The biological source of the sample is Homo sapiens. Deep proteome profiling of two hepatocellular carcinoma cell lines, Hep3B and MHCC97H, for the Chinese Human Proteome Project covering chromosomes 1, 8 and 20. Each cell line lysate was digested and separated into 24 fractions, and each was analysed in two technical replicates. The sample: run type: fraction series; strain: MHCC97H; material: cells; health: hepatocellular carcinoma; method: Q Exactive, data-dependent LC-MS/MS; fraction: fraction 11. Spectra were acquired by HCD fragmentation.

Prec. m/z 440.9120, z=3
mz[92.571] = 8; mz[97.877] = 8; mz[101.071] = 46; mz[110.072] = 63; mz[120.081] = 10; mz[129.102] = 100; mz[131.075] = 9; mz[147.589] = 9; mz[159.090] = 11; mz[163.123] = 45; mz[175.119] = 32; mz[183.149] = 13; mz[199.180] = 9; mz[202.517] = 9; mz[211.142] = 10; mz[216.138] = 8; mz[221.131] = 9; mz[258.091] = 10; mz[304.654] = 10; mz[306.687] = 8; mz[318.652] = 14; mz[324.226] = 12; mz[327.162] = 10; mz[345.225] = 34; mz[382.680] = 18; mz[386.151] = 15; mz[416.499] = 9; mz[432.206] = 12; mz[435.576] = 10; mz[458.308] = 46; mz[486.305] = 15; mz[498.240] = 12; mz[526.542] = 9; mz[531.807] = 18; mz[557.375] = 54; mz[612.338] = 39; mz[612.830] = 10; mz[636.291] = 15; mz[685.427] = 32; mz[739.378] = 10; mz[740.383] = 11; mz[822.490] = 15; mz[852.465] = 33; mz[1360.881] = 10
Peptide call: PC(+57.02)QLHQVIVAR, probability 99%
Calculated mass: 1319.7132 Da
Protein match: Calpain-2 catalytic subunit (CAPN2, P17655)
Species: Homo sapiens
Observed mass: 1319.714 Da
Peaks accounted for: 175.119 is y1; 345.225 is y3; 458.308 is y4; 557.375 is y5; 685.427 is y6; 822.490 is y7; 612.338 is y10^2+; 258.091 is b2; 386.151 is b3; 636.291 is b5; 318.652 is b5^2+; 382.680 is b6^2+; 432.206 is b7^2+; 101.071 is imm(Q); 110.072 is imm(H)